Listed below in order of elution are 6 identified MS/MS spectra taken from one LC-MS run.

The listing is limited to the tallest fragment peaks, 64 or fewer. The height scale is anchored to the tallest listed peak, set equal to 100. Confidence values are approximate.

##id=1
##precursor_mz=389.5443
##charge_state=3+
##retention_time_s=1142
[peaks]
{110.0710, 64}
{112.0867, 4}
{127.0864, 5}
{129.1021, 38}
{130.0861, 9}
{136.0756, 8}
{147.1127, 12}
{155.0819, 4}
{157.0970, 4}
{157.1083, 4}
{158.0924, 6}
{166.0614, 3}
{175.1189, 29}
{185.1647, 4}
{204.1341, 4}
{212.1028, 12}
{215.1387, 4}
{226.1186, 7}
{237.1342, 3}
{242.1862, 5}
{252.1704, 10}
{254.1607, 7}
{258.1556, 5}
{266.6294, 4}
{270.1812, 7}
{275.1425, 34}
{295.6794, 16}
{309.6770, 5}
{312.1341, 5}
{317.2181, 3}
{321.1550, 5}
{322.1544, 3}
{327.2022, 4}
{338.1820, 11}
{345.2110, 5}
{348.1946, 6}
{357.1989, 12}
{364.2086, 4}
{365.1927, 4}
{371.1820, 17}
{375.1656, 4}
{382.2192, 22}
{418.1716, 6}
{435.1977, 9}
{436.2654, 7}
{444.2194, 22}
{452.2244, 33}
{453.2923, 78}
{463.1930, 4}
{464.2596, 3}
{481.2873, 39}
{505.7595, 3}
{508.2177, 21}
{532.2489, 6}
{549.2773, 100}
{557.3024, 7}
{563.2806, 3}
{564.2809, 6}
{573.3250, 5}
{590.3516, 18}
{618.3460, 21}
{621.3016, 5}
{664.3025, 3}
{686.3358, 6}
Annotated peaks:
m/z 175.1189: y1 +R
m/z 338.1820: y2 +Y
m/z 452.2244: y3 +N
m/z 549.2773: y4 +P
m/z 275.1425: y4^2+
m/z 686.3358: y5 +H
m/z 505.7595: y8^2+ +PQV
m/z 254.1607: b2 +RP
m/z 382.2192: b3 +Q
m/z 481.2873: b4 +V
m/z 618.3460: b5 +H
m/z 309.6770: b5^2+
m/z 157.1083: y1-H2O
m/z 158.0924: y1-NH3
m/z 321.1550: y2-NH3
m/z 435.1977: y3-NH3
m/z 532.2489: y4-NH3
m/z 266.6294: y4-NH3^2+
m/z 237.1342: b2-NH3
m/z 364.2086: b3-H2O
m/z 365.1927: b3-NH3
m/z 464.2596: b4-NH3
m/z 453.2923: a4
m/z 590.3516: a5
m/z 212.1028: internal PN
m/z 226.1186: internal PQ
m/z 375.1656: internal PNY
m/z 110.0710: H immonium
m/z 112.0867: R-NH3 immonium
m/z 136.0756: Y immonium
Shortlist:
1) RPQVHPNYR, probability 99%
PTMs: none; Formula: C51H79N19O13; Bond coverage: 8 of 8

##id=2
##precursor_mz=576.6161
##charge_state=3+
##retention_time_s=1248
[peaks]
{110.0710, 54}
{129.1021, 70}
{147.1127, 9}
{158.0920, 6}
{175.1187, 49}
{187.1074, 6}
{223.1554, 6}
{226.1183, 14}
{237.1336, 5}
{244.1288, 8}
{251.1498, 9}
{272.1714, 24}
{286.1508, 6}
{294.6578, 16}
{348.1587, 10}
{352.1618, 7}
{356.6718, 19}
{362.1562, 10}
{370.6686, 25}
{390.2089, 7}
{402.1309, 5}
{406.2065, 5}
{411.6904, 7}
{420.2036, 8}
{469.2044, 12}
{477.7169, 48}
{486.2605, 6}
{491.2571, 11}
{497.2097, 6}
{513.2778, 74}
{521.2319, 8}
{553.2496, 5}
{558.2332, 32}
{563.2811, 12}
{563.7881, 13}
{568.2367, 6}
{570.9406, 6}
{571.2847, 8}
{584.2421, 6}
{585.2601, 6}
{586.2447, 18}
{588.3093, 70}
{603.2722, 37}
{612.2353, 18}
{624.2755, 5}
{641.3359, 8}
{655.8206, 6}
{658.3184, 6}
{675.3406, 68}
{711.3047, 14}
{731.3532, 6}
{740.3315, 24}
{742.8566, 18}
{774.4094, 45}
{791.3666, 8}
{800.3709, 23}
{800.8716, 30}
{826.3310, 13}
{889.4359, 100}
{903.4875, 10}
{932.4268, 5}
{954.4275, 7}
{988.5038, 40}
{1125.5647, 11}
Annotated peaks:
m/z 175.1187: y1 +R
m/z 390.2089: y3 +SQ
m/z 491.2571: y4 +T
m/z 588.3093: y5 +P
m/z 294.6578: y5^2+
m/z 675.3406: y6 +S
m/z 774.4094: y7 +V
m/z 889.4359: y8 +D
m/z 988.5038: y9 +V
m/z 1125.5647: y10 +H
m/z 563.2811: y10^2+
m/z 655.8206: y12^2+ +GQ
m/z 742.8566: y14^2+ +SS
m/z 800.3709: y15^2+ +D
m/z 244.1288: b2 +KD
m/z 603.2722: b6
m/z 740.3315: b7 +H
m/z 370.6686: b7^2+
m/z 420.2036: b8^2+ +V
m/z 954.4275: b9 +D
m/z 477.7169: b9^2+
m/z 158.0920: y1-NH3
m/z 286.1508: y2-NH3
m/z 571.2847: y5-NH3
m/z 658.3184: y6-NH3
m/z 791.3666: y15-H2O^2+
m/z 226.1183: b2-H2O
m/z 585.2601: b6-H2O
m/z 586.2447: b6-NH3
m/z 362.1562: b7-NH3^2+
m/z 411.6904: b8-NH3^2+
m/z 469.2044: b9-NH3^2+
m/z 570.9406: precursor-NH3^3+
m/z 187.1074: internal VS
m/z 237.1336: internal HV
m/z 352.1618: internal HVD
m/z 110.0710: H immonium
m/z 563.7881: y10^2+ iso1
m/z 800.8716: y15^2+ iso1
Shortlist:
1) KDSSGQHVDVSPTSQR, probability 99%
PTMs: none; Formula: C69H114N24O28; Bond coverage: 12 of 15

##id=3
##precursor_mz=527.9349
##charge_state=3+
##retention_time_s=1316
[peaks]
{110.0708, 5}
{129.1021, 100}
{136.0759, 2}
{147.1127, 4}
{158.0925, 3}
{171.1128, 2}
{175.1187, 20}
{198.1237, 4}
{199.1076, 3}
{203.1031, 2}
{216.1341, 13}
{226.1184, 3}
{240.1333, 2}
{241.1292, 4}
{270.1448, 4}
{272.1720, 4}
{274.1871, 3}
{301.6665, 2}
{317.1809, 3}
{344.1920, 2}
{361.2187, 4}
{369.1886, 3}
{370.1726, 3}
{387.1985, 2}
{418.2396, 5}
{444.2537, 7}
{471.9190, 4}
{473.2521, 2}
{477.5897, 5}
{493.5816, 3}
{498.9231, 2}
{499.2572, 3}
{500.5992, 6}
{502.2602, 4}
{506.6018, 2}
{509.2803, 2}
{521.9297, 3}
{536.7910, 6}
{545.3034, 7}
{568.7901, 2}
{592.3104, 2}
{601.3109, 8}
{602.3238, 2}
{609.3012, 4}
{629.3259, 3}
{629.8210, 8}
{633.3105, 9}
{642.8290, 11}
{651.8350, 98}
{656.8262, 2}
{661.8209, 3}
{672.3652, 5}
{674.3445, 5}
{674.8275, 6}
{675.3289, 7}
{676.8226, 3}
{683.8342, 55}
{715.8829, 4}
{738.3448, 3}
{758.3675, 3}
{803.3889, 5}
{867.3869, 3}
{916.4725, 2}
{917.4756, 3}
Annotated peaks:
m/z 175.1187: y1 +R
m/z 274.1871: y2 +V
m/z 361.2187: y3 +S
m/z 609.3012: y5 +TM(+15.99)
m/z 738.3448: y6 +E
m/z 867.3869: y7 +E
m/z 568.7901: y9^2+ +RI
m/z 633.3105: y10^2+ +E
m/z 683.8342: y11^2+ +T
m/z 498.9231: y12^3+ +K
m/z 216.1341: b2 +SK
m/z 317.1809: b3 +T
m/z 602.3238: b5 +ER
m/z 301.6665: b5^2+
m/z 158.0925: y1-NH3
m/z 344.1920: y3-NH3
m/z 444.2537: y4-CH4SO
m/z 545.3034: y5-CH4SO
m/z 674.3445: y6-CH4SO
m/z 803.3889: y7-CH4SO
m/z 916.4725: y8-CH4SO
m/z 536.7910: y9-CH4SO^2+
m/z 601.3109: y10-CH4SO^2+
m/z 651.8350: y11-CH4SO^2+
m/z 674.8275: y11-H2O^2+
m/z 198.1237: b2-H2O
m/z 199.1076: b2-NH3
m/z 506.6018: precursor-CH4SO^3+
m/z 521.9297: precursor-H2O^3+
m/z 369.1886: internal TER-H2O
m/z 387.1985: internal TER
m/z 499.2572: y12^3+ iso1
m/z 675.3289: y11-H2O^2+ iso1
Shortlist:
1) SKTERIEETM(+15.99)SVR, probability 99%
PTMs: oxidation on M10; Formula: C63H112N20O25S; Bond coverage: 11 of 12

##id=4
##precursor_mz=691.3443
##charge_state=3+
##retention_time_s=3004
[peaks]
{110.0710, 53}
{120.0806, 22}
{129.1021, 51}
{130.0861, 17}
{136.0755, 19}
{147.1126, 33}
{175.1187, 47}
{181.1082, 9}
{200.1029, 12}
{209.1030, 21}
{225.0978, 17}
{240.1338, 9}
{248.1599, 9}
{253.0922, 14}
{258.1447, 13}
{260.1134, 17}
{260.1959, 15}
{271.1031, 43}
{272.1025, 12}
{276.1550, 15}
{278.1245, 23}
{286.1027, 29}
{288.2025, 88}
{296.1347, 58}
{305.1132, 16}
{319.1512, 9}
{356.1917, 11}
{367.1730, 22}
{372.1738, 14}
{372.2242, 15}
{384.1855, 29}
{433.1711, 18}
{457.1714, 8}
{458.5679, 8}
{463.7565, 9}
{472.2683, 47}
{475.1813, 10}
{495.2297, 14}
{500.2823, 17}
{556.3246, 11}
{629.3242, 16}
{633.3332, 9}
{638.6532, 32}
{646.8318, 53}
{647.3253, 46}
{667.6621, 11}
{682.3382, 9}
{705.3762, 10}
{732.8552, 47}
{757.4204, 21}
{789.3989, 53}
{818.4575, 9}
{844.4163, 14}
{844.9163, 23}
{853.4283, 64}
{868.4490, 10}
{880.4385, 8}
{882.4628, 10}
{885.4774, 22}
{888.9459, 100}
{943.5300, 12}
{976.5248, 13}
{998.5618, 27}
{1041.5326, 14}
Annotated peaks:
m/z 175.1187: y1 +R
m/z 288.2025: y2 +L
m/z 943.5300: y7
m/z 472.2683: y7^2+
m/z 646.8318: y10^2+ +AYD
m/z 732.8552: y12^2+ +GD
m/z 789.3989: y13^2+ +L
m/z 853.4283: y14^2+ +Q
m/z 888.9459: y15^2+ +A
m/z 638.6532: y16^3+ +H
m/z 667.6621: y17^3+ +S
m/z 296.1347: b3 +ASH
m/z 367.1730: b4 +A
m/z 495.2297: b5 +Q
m/z 556.3246: y4-NH3
m/z 463.7565: y7-NH3^2+
m/z 1041.5326: y8-NH3
m/z 844.4163: y14-H2O^2+
m/z 844.9163: y14-NH3^2+
m/z 880.4385: y15-NH3^2+
m/z 278.1245: b3-H2O
m/z 647.3253: b7-H2O
m/z 181.1082: internal HA-CO
m/z 200.1029: internal AQ
m/z 209.1030: internal HA
m/z 225.0978: internal SH
m/z 110.0710: H immonium
m/z 136.0755: Y immonium
Shortlist:
1) ASHAQLGDAYDQEIRELR, probability 90%
PTMs: none; Formula: C87H138N28O31; Bond coverage: 10 of 17

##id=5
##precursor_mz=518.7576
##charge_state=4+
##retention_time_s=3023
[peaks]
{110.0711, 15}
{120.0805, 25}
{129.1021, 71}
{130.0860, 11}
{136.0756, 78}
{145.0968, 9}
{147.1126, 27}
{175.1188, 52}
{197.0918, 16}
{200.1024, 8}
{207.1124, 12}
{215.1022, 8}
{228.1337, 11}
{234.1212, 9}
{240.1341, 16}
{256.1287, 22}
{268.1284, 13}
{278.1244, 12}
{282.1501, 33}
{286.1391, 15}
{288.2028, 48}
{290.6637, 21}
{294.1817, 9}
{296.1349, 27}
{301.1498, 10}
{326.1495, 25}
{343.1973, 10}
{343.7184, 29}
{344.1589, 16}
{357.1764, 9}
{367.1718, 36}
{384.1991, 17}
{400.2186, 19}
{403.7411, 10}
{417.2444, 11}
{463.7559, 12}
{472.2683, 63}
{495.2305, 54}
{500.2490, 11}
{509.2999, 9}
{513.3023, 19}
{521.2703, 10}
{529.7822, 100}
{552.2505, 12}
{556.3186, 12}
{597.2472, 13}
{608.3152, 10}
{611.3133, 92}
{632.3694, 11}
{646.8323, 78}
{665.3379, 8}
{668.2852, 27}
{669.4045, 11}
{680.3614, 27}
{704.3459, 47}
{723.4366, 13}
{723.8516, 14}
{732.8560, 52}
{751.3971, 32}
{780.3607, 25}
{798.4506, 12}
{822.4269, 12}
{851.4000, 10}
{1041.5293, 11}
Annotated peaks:
m/z 175.1188: y1 +R
m/z 288.2028: y2 +L
m/z 417.2444: y3 +E
m/z 343.7184: y5^2+ +IR
m/z 472.2683: y7^2+ +QE
m/z 529.7822: y8^2+ +D
m/z 611.3133: y9^2+ +Y
m/z 646.8323: y10^2+ +A
m/z 704.3459: y11^2+ +D
m/z 732.8560: y12^2+ +G
m/z 296.1349: b3 +ASH
m/z 367.1718: b4 +A
m/z 495.2305: b5 +Q
m/z 608.3152: b6 +L
m/z 665.3379: b7 +G
m/z 780.3607: b8 +D
m/z 851.4000: b9 +A
m/z 400.2186: y3-NH3
m/z 556.3186: y4-NH3
m/z 669.4045: y5-NH3
m/z 798.4506: y6-NH3
m/z 463.7559: y7-NH3^2+
m/z 1041.5293: y8-NH3
m/z 521.2703: y8-NH3^2+
m/z 723.8516: y12-H2O^2+
m/z 278.1244: b3-H2O
m/z 200.1024: internal AQ
m/z 286.1391: internal LGD
m/z 357.1764: internal LGDA
m/z 110.0711: H immonium
m/z 136.0756: Y immonium
Shortlist:
1) ASHAQLGDAYDQEIRELR, probability 99%
PTMs: none; Formula: C87H138N28O31; Bond coverage: 13 of 17

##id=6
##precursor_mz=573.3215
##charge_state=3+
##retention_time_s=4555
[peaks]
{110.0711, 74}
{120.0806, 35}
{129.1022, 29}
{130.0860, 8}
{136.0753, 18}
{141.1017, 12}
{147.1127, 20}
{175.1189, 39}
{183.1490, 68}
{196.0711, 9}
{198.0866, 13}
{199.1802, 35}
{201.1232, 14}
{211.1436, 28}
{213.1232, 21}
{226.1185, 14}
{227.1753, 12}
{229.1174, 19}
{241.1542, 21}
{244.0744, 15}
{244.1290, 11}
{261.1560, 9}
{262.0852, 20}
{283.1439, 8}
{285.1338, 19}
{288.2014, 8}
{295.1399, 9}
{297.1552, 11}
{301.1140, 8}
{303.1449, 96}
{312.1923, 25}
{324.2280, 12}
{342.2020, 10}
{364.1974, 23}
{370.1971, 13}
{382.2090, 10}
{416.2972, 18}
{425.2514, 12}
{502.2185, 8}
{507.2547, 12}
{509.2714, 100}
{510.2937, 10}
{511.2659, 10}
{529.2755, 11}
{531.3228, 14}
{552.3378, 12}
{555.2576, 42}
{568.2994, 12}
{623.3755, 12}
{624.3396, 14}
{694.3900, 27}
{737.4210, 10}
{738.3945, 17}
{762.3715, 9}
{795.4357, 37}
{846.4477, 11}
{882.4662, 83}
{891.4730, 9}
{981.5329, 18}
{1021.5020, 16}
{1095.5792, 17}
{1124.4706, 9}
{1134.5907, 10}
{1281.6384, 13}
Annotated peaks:
m/z 175.1189: y1 +R
m/z 288.2014: y2 +I
m/z 416.2972: y3 +K
m/z 531.3228: y4 +D
m/z 694.3900: y5 +Y
m/z 795.4357: y6 +T
m/z 882.4662: y7 +S
m/z 981.5329: y8 +V
m/z 1095.5792: y9 +N
m/z 1281.6384: y11 +DA
m/z 211.1436: b2 +PI
m/z 324.2280: b3 +L
m/z 552.3378: b5 +LD
m/z 623.3755: b6 +A
m/z 737.4210: b7 +N
m/z 183.1490: a2
m/z 301.1140: internal DAN
m/z 342.2020: internal LLD
m/z 136.0753: Y immonium
Shortlist:
1) PILLDANVSTYDKIR, probability 99%
PTMs: none; Formula: C77H128N20O24; Bond coverage: 13 of 14

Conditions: Source organism: Homo sapiens. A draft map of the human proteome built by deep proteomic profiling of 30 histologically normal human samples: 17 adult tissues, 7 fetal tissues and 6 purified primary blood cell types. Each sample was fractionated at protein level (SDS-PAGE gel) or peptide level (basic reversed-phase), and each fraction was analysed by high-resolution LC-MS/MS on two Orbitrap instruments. Experimental condition: clinical group: histologically normal; time: adult; material: frontal cortex; extract: basic reversed-phase peptide fractionation; method: basic reversed-phase fractionation, LTQ Orbitrap Elite; fraction: 10. Which fragmentation method? HCD.